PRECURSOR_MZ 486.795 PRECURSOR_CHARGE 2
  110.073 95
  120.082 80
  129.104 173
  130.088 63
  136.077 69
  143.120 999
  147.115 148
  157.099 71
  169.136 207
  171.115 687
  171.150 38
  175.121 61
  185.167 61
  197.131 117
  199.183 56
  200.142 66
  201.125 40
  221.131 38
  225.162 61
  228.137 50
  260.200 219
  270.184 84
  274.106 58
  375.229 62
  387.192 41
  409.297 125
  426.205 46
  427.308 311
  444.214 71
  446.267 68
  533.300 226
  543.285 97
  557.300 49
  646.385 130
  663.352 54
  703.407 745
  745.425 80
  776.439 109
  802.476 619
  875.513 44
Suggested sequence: AVVGLSADIK (near certain, 99%)
Monoisotopic mass: 971.5651 Da
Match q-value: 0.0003
Source protein: tRNA(Met) cytidine acetate ligase (tmcAL, A0AB35FXI6)
Protein positions: 162-171
Species: Leuconostoc gelidum
Order taken from the database: A1-V2
Assigned peaks:
  110.073 95 <?>
  120.082 80 <?>
  129.104 173 <y1-H2O>
  130.088 63 <y1-NH3>
  136.077 69 <?>
  143.120 999 <a2>
  147.115 148 <y1>
  157.099 71 <VG internal>
  169.136 207 <?>
  171.115 687 <b2>
  171.150 38 <?>
  175.121 61 <?>
  185.167 61 <?>
  197.131 117 <?>
  199.183 56 <?>
  200.142 66 <?>
  201.125 40 <LS internal>
  221.131 38 <?>
  225.162 61 <?>
  228.137 50 <?>
  260.200 219 <y2>
  270.184 84 <b3>
  274.106 58 <SAD internal>
  375.229 62 <y3>
  387.192 41 <LSAD internal>
  409.297 125 <?>
  426.205 46 <?>
  427.308 311 <?>
  444.214 71 <?>
  446.267 68 <y4>
  533.300 226 <y5>
  543.285 97 <?>
  557.300 49 <?>
  646.385 130 <y6>
  663.352 54 <?>
  703.407 745 <y7>
  745.425 80 <?>
  776.439 109 <?>
  802.476 619 <y8>
  875.513 44 <?>

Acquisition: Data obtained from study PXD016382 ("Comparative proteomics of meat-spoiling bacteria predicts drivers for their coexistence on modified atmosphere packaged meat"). The peptides come from proteins digested with trypsin. Note that the data were acquired on Q Exactive HF-X with HCD fragmentation.